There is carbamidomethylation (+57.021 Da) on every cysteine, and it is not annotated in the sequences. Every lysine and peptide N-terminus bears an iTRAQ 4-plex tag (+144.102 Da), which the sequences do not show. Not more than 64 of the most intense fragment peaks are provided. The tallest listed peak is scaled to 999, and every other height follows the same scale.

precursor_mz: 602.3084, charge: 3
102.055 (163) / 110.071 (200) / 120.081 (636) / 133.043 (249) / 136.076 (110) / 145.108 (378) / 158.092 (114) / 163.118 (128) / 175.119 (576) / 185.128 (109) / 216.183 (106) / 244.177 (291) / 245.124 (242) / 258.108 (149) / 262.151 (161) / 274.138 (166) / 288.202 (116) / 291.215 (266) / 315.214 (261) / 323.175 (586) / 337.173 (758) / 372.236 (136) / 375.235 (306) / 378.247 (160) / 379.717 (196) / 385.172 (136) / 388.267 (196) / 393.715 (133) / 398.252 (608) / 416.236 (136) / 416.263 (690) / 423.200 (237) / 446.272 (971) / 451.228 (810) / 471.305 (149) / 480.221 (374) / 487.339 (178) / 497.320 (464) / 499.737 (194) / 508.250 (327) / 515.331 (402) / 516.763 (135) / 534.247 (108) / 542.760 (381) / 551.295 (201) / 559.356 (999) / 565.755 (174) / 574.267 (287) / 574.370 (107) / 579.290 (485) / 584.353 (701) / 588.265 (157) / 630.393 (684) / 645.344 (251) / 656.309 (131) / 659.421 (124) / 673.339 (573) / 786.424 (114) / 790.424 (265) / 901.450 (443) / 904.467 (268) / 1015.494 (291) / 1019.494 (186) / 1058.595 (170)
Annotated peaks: 175.119 y1 +R; 262.151 y2 +S; 375.235 y3 +L; 446.272 y4 +A; 559.356 y5 +L; 630.393 y6 +A; 790.424 y7 +C; 904.467 y8 +N; 1019.494 y9 +D; 416.236 b2 +RD; 673.339 b4 +QE; 337.173 b4(2+); 786.424 b5 +I; 393.715 b5(2+); 901.450 b6 +D; 451.228 b6(2+); 1015.494 b7 +N; 508.250 b7(2+); 588.265 b8(2+) +C; 158.092 y1-17; 245.124 y2-17; 656.309 b4-17; 499.737 b7-17(2+); 645.344 a4; 185.128 internal AL; 258.108 internal QE; 102.055 immonium E; 133.043 immonium C(cam); 145.108 cleaved tag
Leading candidate: RDQEIDNCALALSR
ID confidence: 99%
Runners-up: none in contention
Elemental formula: C70[13C]3H125N24[15N]O26S
Error: +0.8 ppm
Explained intensity: 51%
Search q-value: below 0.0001
Species: Mus musculus
Residues whose order the peaks leave open: R1-D2, Q3-E4

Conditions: The biological material was derived from Mus musculus. Experimental condition: material: sperm; itraq mix: Cmtm4 knockout and wild type. Enzyme used for proteolysis: trypsin. Instrument used: Q Exactive.